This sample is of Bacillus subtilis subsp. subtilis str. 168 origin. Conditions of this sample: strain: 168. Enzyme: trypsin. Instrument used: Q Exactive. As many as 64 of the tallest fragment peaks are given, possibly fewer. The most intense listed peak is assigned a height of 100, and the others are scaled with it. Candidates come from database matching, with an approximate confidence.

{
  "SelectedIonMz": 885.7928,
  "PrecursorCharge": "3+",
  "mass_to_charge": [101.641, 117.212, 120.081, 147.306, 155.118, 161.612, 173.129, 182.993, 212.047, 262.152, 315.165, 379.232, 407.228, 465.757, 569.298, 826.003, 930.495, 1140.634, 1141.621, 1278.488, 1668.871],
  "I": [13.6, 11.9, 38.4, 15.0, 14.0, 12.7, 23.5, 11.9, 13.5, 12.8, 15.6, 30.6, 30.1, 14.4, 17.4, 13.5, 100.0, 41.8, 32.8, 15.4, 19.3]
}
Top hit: [Gln->pyro-Glu]-QISINPGDTVVFSSSPIPGNTISVSR (0.60)
Measured neutral mass: 2654.357 Da
Fragment matches:
930.495,y9
1140.634,y11
120.081,immonium F
407.228,b4-18
315.165,int(SIN)
465.757,y9^2+
262.152,y2